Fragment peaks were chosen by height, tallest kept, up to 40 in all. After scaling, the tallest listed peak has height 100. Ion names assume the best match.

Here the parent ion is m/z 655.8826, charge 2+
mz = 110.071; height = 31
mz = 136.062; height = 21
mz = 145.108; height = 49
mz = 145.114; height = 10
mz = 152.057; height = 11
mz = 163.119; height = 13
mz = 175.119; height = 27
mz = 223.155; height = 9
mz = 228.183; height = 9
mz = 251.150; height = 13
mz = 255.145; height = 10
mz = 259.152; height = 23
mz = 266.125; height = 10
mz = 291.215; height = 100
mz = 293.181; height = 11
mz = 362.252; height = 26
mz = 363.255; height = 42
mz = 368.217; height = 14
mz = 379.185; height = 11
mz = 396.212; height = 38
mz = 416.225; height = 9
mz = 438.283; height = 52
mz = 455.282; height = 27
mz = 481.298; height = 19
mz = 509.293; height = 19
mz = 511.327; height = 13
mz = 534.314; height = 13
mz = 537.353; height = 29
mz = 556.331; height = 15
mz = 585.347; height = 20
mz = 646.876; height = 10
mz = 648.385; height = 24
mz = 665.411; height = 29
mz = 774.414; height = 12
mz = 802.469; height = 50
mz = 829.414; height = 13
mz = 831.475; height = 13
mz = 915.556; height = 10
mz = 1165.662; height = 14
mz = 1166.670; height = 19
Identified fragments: 291.215 y1 +K(itraq4); 438.283 y2 +F; 537.353 y3 +V; 665.411 y4 +Q; 802.469 y5 +H; 915.556 y6 +L; 259.152 b1 +(itraq4)-N; 396.212 b2 +H; 509.293 b3 +L; 774.414 b5 +HQ; 648.385 y4-NH3; 379.185 b2-NH3; 368.217 a2; 481.298 a3; 646.876 precursor-H2O 2+; 223.155 int HL-CO; 251.150 int HL; 266.125 int HQ; 110.071 immonium H; 145.108 intact tag
Putative peptide: (itraq4)-NHLHQVFK(itraq4) [almost certain, 99%]
Chemical formula: C55[13C]6H95N17[15N]2O13 | Precursor mass error: +0.6 ppm | Intensity explained: 62% | Backbone bonds with an ion: 7 of 7 | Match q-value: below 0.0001 | Taxon: Mus musculus | Observed mass: 1309.751 Da | Residues the ladder does not order: none

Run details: Taxon: Mus musculus. Recorded for this sample: material: sperm; itraq mix: Cmtm4 knockout and wild type. The sample was digested using trypsin. For these measurements the instrument was Q Exactive.